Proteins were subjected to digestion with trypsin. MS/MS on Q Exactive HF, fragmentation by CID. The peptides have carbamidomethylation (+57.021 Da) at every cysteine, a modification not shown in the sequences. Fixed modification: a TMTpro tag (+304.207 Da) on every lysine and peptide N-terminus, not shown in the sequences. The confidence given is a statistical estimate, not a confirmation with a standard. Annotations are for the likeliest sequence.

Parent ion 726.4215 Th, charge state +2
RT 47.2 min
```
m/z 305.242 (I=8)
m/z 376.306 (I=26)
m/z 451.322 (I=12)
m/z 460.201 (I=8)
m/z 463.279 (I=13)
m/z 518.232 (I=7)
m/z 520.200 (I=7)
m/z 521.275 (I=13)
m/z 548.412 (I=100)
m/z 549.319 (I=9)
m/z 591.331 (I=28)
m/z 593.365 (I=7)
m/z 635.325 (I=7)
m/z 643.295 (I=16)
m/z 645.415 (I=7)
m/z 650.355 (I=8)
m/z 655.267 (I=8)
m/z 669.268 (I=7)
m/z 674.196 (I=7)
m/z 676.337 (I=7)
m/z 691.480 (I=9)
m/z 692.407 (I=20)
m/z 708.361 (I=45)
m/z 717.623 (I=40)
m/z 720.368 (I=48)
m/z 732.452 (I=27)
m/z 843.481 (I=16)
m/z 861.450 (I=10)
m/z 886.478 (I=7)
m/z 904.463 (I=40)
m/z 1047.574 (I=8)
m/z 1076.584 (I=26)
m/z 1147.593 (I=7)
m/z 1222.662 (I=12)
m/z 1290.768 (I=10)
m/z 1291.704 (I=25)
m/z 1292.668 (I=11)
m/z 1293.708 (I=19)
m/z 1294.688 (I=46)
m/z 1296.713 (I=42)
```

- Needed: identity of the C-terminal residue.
  Lysine [K].

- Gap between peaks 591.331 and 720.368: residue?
  A difference of 129.037 is observed; it matches glutamate (E), residue mass 129.043.

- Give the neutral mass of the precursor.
  With 1.00728 as the proton mass, (m/z − 1.00728) × 2 = 1450.828 Da.

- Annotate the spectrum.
  451.322: y1; 463.279: b2; 591.331: b3; 720.368: b4; 732.452: y4; 843.481: y5-H2O; 904.463: b6; 1076.584: y7

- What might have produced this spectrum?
  ASQEPSPK [near certain, 99%]